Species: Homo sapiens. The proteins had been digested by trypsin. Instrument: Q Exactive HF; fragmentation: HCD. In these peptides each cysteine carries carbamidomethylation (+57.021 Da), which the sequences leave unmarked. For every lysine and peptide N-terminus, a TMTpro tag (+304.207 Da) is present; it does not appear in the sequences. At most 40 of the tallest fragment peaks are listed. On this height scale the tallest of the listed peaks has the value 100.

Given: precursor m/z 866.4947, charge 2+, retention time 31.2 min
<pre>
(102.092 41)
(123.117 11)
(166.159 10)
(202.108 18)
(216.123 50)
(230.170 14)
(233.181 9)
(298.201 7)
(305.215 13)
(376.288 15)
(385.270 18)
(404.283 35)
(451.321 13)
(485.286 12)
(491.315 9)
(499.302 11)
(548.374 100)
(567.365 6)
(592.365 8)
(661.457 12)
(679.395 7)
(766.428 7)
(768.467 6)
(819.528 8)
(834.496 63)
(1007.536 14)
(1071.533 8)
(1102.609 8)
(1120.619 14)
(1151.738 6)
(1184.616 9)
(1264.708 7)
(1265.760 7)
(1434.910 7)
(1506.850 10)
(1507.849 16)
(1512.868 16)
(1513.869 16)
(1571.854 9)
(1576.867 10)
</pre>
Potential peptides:
* VSTSSM[Oxidation]GTLPK (99%)
Molecular formula: C62[13C]14H132N14[15N]4O24S
Precursor error: +0.9 ppm
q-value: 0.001
Protein match: Hydroxymethylglutaryl-CoA lyase, mitochondrial (HMGCL, P35914)
Taxon: Homo sapiens
Observed mass: 1730.975 Da
Termini: one end was not made by the enzyme
Order not shown by the fragments: G7-T8
Fragment matches: 305.215 [whole tag] | 376.288 [a1] | 404.283 [b1] | 451.321 [y1] | 491.315 [b2] | 548.374 [y2] | 592.365 [b3] | 661.457 [y3] | 679.395 [b4] | 766.428 [b5] | 819.528 [y5] | 834.496 [p-CH4SO++] | 1007.536 [b8-CH4SO] | 1071.533 [b8] | 1120.619 [b9-CH4SO] | 1184.616 [b9] | 1264.708 [y10-CH4SO]